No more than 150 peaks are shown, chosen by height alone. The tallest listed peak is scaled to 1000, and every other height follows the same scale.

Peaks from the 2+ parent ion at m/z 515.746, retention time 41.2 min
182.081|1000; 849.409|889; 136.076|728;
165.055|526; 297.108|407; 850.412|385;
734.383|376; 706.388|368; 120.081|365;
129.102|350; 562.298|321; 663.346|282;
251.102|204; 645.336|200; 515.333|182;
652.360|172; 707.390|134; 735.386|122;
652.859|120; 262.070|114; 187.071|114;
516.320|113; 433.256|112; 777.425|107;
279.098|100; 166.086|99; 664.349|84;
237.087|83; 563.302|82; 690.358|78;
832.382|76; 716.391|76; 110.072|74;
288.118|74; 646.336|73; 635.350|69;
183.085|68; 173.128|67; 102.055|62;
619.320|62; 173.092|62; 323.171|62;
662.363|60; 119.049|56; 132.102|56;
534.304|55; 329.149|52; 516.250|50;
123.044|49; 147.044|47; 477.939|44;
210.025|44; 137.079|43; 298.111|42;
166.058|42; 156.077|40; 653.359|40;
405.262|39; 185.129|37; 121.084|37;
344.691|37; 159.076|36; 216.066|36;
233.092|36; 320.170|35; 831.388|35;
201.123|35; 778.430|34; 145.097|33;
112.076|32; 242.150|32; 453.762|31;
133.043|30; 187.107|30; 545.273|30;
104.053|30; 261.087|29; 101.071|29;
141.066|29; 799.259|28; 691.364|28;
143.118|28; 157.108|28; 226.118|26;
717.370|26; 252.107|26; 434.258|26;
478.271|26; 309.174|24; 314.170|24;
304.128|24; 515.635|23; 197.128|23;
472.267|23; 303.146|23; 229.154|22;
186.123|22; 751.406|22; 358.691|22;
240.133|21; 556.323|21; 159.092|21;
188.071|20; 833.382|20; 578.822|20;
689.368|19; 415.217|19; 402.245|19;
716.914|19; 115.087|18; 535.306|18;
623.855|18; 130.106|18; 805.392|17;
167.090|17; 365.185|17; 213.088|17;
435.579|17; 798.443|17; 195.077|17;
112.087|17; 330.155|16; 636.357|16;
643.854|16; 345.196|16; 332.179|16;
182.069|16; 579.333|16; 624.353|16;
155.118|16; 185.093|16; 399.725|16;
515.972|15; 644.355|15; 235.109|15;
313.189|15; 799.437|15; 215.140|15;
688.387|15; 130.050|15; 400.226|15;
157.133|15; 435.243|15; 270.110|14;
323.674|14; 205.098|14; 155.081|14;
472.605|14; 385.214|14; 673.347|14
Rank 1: RYLETADY, very strong
Mods: none
Monoisotopic mass: 1029.4767 Da
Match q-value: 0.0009
Observed mass: 1029.477 Da
Order taken from the database: R1-Y2
Fragment assignments:
mz,ion
102.06,E immonium
112.09,R-17 immonium
136.08,Y immonium
137.08,Y immonium iso1
145.10,TA-28 internal
155.08,TA-18 internal
159.08,AD-28 internal
173.09,TA internal
182.08,y1
183.09,y1 iso1
187.07,AD internal
270.11,TAD-18 internal
279.10,y2-18
288.12,TAD internal
297.11,y2
298.11,y2 iso1
303.15,b2-17
320.17,b2
323.17,b5-18^2
323.67,b5-18^2 iso1
332.18,b5^2
358.69,b6-18^2
405.26,a3
415.22,LETA internal
433.26,b3
434.26,b3 iso1
534.30,a4
535.31,a4 iso1
545.27,b4-17
562.30,b4
563.30,b4 iso1
635.35,a5
636.36,a5 iso1
645.34,b5-18
646.34,b5-18 iso1
663.35,b5
664.35,b5 iso1
706.39,a6
707.39,a6 iso1
734.38,b6
735.39,b6 iso1
832.38,b7-17
833.38,b7-17 iso1
849.41,b7
850.41,b7 iso1

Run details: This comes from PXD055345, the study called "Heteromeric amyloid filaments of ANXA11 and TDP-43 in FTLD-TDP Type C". Sample origin: Homo sapiens. Sample conditions: material: prefrontal cortex, sarkosyl-insoluble filament extract; clinical group: FTLD-TDP type C; extract: sarkosyl-insoluble, chymotrypsin digest; fraction: 1. For digestion, chymotrypsin was used. Instrument used: Q Exactive Plus. Fragmentation used: HCD.